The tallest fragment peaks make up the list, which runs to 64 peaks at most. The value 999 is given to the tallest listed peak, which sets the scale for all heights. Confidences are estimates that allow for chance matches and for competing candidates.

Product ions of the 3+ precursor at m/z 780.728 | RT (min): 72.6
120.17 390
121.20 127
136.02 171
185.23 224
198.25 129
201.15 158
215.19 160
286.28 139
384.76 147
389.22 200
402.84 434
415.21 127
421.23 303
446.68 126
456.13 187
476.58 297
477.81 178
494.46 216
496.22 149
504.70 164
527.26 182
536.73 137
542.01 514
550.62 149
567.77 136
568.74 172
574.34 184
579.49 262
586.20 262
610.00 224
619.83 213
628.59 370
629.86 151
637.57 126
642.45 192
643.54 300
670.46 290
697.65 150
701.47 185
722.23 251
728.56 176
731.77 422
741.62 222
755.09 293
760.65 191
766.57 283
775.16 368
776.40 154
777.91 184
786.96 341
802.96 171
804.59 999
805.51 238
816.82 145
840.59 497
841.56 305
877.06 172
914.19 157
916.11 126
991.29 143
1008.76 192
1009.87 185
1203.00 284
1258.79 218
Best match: TLRDAAIVLESYGFPDEC[+57.0215]KR [0.90]
Theoretical neutral mass: 2339.1580 Da
Bond coverage: 8 of 19
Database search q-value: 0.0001
Measured neutral mass: 2339.162 Da
Order taken from the database: T1-L2, R3-A6, L9-E10, S11-Y12, P15-R20
Peak labels: Imm-F (120.17) | b2 (215.19) | y6 2+ (402.84) | b8 2+ (421.23) | y7 2+ (476.58) | b10 2+ (542.01) | b6 (628.59) | y10 2+ (629.86) | b7 (741.62) | precursor-H2O 3+ (775.16) | y6 (804.59) | y6 13C (805.51) | b8 (840.59) | b8 13C (841.56) | y8 (1008.76) | y10 (1258.79)

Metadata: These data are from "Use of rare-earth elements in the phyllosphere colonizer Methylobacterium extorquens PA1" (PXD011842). Sample origin: Methylorubrum extorquens PA1. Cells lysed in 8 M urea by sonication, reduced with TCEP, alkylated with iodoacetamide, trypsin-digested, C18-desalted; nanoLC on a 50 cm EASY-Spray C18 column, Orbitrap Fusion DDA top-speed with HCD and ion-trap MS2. The sample: strain: PA1; material: bacterial cells. Digestion of the proteins employed trypsin. Instrument: Orbitrap Fusion; fragmentation: HCD. The fragment scans are low resolution (about ±0.5 m/z).